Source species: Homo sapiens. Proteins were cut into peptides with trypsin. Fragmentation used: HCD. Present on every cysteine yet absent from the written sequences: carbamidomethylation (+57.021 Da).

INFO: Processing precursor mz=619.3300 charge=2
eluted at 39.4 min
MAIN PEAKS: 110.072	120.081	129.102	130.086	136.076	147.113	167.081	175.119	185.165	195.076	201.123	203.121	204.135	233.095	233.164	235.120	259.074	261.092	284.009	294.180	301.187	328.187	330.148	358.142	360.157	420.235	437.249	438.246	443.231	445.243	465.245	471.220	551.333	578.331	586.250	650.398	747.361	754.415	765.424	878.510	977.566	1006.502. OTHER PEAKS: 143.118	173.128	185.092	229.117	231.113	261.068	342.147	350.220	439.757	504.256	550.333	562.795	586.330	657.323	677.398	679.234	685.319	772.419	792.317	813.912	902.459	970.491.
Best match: Q[+0.9840]MVIDVLHPGK (0.90)
Calculated mass: 1236.6536 Da
Cleavages seen: 9 of 10
Source protein: Small ribosomal subunit protein eS24 (RPS24, P62847)
Residues: 22-32
Organism: Homo sapiens
Assignments:
ion	m/z
H immonium	110.072
y1-H2O	129.102
y1-NH3	130.086
y1	147.113
y2	204.135
a2	233.095
b2	261.092
y3	301.187
int(VID)	328.187
b3-H2O	342.147
int(VLH)	350.220
b3	360.157
y4-H2O	420.235
y4	438.246
y8²⁺	439.757
int(DVLH)	465.245
y5	551.333
y6	650.398
y7	765.424
y8	878.510